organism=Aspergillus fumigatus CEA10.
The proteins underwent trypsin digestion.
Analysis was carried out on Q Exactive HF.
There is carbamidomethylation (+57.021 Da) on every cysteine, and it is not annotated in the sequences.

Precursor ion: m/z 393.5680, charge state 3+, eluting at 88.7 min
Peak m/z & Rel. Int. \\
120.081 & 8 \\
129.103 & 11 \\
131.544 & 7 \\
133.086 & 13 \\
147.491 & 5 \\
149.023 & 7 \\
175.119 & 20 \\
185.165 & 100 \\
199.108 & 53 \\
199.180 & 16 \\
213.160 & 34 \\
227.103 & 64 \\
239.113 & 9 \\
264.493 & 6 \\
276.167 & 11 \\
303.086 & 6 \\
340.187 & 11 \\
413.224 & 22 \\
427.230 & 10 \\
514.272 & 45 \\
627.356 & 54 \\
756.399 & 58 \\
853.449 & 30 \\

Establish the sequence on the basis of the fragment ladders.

A precursor at m/z 393.5680 with charge 3+ means a neutral mass of 1177.682 Da.

y series from the C-terminal end, starting value H2O + H+ (19.018):
y1 175.119: +156.101 = R
y2 276.167: +101.048 = T
y3 413.224: +137.057 = H
y4 514.272: +101.048 = T
y5 627.356: +113.084 = L/I
y6 756.399: +129.043 = E
y7 853.449: +97.050 = P
End of the y ladder to MH+: 325.24 = a gap, not read here

Together the steps give <gap 325.24>PELTHTR, with each open stretch written as its mass. L = Leu or Ile.

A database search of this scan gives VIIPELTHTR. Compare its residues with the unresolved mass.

325.24 Da is VII, whose residues add up to 325.237.
Peptide mass: 1177.682 Da (calculated).

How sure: confident, 99%
Peak annotations:
- y(1)+, 175.119
- a(2)+, 185.165
- internal-PE-CO, 199.108
- b(2)+, 213.160
- internal-PE, 227.103
- internal-TH, 239.113
- y(2)+, 276.167
- internal-IPE, 340.187
- y(3)+, 413.224
- y(7)++, 427.230
- y(4)+, 514.272
- y(5)+, 627.356
- y(6)+, 756.399
- y(7)+, 853.449